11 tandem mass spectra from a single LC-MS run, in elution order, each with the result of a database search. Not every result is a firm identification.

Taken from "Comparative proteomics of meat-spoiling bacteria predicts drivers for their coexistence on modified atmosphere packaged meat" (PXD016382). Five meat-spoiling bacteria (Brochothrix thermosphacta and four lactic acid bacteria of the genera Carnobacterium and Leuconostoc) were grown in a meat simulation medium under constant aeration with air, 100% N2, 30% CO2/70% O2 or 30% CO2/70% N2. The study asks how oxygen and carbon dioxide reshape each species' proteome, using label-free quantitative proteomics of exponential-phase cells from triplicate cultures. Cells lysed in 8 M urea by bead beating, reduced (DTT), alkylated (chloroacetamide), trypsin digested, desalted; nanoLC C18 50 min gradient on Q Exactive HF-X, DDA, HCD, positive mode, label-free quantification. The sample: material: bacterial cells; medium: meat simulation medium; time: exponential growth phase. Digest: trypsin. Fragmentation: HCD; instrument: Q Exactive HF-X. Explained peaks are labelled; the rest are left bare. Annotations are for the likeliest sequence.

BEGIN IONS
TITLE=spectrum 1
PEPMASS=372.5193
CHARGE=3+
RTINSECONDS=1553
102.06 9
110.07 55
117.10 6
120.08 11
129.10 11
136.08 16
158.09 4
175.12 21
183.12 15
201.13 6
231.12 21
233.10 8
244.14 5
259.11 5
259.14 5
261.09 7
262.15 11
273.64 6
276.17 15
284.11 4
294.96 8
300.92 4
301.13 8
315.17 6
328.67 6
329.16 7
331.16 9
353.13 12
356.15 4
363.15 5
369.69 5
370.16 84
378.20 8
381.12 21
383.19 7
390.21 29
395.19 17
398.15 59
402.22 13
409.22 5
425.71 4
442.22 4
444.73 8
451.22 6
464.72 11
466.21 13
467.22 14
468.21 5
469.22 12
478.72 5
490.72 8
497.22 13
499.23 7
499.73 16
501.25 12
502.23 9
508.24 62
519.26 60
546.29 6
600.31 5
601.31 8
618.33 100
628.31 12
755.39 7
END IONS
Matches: unknown

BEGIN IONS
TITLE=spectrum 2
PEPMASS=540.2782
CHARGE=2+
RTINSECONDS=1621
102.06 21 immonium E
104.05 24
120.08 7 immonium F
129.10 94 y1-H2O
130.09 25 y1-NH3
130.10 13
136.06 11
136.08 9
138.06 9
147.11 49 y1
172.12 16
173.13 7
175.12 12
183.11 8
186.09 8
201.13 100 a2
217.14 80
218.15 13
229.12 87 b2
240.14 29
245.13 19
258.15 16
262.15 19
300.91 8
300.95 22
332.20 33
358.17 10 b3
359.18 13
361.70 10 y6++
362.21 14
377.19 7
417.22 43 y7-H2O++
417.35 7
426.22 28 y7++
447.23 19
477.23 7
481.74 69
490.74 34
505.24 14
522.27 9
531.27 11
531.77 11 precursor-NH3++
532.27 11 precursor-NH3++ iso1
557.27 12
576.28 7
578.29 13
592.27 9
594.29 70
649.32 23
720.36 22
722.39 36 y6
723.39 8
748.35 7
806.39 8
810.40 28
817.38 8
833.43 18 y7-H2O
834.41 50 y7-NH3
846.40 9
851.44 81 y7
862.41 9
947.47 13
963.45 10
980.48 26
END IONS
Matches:
1) LDENIFNSK (prob. 40%)
Likely also present: MLNAATDSQK/2 at m/z 539.77, with 245.13 b2, 359.18 b3, 362.21 y3, 477.23 y4, 578.29 y5, 649.32 y6, 720.36 y7

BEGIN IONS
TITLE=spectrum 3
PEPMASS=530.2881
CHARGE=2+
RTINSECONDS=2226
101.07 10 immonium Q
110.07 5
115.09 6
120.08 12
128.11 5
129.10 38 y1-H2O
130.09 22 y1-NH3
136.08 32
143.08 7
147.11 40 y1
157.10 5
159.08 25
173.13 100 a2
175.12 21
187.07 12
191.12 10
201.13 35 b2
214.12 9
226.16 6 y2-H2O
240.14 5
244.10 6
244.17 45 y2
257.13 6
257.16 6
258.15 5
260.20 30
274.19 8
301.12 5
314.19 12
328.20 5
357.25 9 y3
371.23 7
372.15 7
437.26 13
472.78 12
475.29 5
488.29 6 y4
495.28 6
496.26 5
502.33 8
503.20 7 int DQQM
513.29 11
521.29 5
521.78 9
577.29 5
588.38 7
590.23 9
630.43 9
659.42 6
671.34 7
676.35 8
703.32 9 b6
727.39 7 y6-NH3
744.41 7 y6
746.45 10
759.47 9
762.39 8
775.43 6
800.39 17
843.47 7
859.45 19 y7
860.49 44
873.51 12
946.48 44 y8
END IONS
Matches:
1) ISDQQMLPK (prob. 98%)
Likely also present: TVNSALQLSK/2 at m/z 530.81, with 475.29 y4, 588.38 y5, 659.42 y6, 746.45 y7, 860.49 y8

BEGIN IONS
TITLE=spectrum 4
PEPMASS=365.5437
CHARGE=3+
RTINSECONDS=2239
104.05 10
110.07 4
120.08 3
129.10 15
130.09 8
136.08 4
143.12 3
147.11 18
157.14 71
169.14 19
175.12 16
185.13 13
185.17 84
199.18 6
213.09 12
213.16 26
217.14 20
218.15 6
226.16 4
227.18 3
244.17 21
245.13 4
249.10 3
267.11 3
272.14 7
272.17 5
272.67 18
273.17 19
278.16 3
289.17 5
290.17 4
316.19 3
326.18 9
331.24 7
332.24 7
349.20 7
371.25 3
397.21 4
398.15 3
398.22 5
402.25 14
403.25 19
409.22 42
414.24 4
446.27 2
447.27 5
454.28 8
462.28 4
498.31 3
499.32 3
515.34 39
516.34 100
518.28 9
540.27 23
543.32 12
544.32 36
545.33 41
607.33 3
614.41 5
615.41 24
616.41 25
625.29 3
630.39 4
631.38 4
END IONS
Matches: unassigned

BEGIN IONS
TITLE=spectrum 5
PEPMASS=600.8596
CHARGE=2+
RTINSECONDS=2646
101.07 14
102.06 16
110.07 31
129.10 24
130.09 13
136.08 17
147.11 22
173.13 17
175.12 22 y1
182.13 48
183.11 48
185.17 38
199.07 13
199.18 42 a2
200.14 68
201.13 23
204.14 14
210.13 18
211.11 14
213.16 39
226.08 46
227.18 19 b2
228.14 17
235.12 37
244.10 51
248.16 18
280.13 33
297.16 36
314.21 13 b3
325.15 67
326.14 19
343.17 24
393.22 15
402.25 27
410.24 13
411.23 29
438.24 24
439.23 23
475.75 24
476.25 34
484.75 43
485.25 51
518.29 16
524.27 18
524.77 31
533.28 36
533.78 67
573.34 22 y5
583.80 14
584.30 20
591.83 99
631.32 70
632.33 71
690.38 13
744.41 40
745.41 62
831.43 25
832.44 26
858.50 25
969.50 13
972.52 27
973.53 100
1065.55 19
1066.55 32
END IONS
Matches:
1) ILSSQVGLEVR (prob. 30%)

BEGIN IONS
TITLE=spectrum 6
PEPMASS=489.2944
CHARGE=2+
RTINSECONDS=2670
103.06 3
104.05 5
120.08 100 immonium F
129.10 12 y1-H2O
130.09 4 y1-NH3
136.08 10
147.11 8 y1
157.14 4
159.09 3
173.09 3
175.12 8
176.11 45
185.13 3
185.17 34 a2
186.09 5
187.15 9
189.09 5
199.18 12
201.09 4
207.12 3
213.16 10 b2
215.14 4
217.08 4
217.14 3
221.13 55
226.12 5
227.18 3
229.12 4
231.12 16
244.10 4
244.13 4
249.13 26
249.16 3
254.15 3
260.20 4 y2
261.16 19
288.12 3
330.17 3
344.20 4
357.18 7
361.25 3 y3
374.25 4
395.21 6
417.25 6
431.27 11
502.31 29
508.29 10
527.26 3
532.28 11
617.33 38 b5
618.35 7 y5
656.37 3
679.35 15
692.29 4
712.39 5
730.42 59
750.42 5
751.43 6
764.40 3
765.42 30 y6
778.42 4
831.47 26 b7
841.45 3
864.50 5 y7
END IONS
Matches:
1) LVFEQTLK (prob. 75%)

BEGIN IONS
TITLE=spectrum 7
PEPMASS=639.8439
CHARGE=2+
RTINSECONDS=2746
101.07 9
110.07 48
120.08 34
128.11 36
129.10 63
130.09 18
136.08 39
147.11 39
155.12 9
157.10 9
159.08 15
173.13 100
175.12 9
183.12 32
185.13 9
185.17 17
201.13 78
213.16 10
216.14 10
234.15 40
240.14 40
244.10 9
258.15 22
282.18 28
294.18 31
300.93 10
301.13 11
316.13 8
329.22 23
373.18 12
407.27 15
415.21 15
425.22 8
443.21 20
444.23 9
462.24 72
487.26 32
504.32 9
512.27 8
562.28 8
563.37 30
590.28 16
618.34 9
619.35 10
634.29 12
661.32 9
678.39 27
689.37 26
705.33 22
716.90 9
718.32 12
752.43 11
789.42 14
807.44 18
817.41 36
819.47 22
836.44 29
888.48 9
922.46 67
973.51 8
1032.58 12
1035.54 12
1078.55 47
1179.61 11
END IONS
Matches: no confident match

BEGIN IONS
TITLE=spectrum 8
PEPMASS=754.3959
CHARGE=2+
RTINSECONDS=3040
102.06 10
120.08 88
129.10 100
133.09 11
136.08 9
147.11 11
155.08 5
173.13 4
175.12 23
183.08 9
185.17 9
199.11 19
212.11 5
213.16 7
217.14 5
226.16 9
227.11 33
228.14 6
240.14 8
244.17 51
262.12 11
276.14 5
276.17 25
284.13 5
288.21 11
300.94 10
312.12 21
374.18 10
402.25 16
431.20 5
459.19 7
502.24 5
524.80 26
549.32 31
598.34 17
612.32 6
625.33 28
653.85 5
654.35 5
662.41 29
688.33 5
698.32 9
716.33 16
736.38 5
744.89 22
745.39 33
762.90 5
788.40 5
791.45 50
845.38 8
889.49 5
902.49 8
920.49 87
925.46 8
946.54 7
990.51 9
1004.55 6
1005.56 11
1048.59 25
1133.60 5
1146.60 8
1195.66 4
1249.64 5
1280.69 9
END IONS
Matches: no confident match

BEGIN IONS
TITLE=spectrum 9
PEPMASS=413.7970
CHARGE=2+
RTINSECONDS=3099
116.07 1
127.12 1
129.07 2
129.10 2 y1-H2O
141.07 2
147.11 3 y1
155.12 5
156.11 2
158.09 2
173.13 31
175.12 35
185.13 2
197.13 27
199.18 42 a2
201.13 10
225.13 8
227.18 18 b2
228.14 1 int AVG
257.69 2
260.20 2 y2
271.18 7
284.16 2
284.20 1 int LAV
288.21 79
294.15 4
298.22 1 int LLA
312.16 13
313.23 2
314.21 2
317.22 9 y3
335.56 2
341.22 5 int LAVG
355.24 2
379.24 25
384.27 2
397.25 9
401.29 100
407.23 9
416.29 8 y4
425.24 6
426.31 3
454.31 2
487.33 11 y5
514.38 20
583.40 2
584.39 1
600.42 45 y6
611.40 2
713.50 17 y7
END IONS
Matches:
1) ILLAVGLK (prob. 99%)

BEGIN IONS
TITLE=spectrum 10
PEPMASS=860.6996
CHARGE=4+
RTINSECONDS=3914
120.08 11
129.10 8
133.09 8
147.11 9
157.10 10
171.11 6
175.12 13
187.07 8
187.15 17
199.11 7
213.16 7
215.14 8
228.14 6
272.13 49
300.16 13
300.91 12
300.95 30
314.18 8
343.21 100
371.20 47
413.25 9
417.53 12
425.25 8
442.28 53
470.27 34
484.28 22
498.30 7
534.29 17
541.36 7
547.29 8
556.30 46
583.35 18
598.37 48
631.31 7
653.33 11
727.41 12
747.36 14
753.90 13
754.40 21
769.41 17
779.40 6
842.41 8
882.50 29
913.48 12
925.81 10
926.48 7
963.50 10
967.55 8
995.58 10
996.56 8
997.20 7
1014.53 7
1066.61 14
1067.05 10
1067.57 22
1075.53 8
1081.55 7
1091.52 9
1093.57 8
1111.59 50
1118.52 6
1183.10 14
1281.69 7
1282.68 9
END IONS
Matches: no peptide assigned

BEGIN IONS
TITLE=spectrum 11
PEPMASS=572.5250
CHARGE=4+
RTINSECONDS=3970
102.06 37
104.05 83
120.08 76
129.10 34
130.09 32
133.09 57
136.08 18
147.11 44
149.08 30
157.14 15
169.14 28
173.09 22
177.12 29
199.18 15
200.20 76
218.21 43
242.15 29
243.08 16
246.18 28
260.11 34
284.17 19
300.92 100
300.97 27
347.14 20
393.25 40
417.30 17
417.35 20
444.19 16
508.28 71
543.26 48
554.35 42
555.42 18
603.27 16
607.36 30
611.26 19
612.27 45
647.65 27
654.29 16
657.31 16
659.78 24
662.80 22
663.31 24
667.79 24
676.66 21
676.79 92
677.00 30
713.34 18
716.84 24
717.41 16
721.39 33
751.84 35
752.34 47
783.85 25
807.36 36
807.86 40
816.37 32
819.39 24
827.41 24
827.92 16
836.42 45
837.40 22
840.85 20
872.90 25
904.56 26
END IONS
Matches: unknown